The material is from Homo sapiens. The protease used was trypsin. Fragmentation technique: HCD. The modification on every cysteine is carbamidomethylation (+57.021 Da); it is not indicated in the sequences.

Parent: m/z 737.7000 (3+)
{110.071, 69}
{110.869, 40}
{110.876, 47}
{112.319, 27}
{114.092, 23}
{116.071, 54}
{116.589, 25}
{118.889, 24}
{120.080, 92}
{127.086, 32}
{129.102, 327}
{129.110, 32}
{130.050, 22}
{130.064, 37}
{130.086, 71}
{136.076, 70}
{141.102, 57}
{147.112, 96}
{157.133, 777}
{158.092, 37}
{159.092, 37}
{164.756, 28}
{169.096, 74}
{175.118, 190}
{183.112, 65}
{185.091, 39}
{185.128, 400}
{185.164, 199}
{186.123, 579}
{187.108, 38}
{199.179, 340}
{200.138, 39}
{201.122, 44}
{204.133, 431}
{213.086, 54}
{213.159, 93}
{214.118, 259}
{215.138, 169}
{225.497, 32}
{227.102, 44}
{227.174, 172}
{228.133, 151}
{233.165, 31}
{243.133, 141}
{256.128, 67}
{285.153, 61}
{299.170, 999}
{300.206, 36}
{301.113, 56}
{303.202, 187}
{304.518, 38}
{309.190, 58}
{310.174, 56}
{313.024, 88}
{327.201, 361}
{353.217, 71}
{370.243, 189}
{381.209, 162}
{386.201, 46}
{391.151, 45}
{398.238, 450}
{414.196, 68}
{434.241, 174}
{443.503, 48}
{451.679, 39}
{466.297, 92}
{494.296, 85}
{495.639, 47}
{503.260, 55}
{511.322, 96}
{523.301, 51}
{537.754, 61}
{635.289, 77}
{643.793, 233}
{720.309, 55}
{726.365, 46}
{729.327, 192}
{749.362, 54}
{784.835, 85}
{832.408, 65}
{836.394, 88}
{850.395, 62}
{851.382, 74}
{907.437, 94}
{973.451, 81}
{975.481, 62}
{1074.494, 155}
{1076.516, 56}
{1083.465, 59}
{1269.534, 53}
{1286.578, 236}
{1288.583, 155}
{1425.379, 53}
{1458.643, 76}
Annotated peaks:
147.112 → y1 +K
204.133 → y2 +G
303.202 → y3 +V
434.241 → y4 +M
749.362 → y6 +WE
836.394 → y7 +S
973.451 → y8 +H
1074.494 → y9 +T
537.754 → y9(2+)
1286.578 → y11 +PD
643.793 → y11(2+)
729.327 → y13(2+) +GN
850.395 → y15(2+) +LE
185.128 → b2 +AI
299.170 → b3 +N
398.238 → b4 +V
511.322 → b5 +L
129.102 → y1-H2O
130.086 → y1-NH3
186.123 → y2-H2O
187.108 → y2-NH3
784.835 → y14-H2O(2+)
381.209 → b4-NH3
494.296 → b5-NH3
157.133 → a2
370.243 → a4
185.091 → internal PD-CO
185.164 → internal VL-CO
199.179 → internal LL-CO
200.138 → internal IN-CO
213.086 → internal PD
213.159 → internal VL
214.118 → internal NV
215.138 → internal LE-CO
227.174 → internal LL
228.133 → internal IN
243.133 → internal LE
301.113 → internal EGN
327.201 → internal INV
414.196 → internal LEGN
110.071 → imm H
159.092 → imm W
Sequence: AINVLLEGNPDTHSWEMVGK selected as M+1 (90%)
Matched intensity: 74% | From protein: Ubiquitin-associated protein 2-like (UBAP2L, Q14157) | Position in protein: 82-101 | Precursor neutral mass: 2210.078 Da (M+1 peak)